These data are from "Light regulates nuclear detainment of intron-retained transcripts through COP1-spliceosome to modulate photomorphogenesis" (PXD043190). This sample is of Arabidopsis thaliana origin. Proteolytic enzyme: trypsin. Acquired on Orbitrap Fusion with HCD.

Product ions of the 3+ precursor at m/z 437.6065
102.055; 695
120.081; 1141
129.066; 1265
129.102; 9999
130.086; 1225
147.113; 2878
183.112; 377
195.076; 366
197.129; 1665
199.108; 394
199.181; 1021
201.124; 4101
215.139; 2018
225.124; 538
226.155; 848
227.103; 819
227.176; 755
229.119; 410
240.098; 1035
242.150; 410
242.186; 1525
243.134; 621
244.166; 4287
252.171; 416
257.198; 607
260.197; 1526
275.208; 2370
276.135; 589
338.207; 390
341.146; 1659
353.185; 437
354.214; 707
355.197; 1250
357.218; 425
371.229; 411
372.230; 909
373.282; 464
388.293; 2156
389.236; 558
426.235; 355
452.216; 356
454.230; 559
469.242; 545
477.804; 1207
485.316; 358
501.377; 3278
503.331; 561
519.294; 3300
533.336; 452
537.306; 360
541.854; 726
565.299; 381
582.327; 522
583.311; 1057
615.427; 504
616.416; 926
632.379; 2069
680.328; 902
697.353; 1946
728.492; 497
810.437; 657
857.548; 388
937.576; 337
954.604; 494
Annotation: {"y1": 147.113, "y2": 275.208, "y3": 388.293, "y4": 501.377, "y7": 857.548, "y8": 954.604, "y8^2+": 477.804, "y9^2+": 541.854, "b2": 229.119, "b3": 357.218, "b5": 583.311, "b6": 697.353, "b7": 810.437, "y1-H2O": 129.102, "y1-NH3": 130.086, "y2-H2O": 257.198, "y8-NH3": 937.576, "y9-NH3^2+": 533.336, "b5-H2O": 565.299, "b6-NH3": 680.328, "a2": 201.124, "int PEN": 341.146, "int KPE": 355.197, "int PENI": 454.230, "int KPEN": 469.242, "imm. E": 102.055}
Peptide: DLKPENILLKK
Conf.: 0.99
Backbone bonds with an ion: 9 of 10; Neutral mass: 1309.798 Da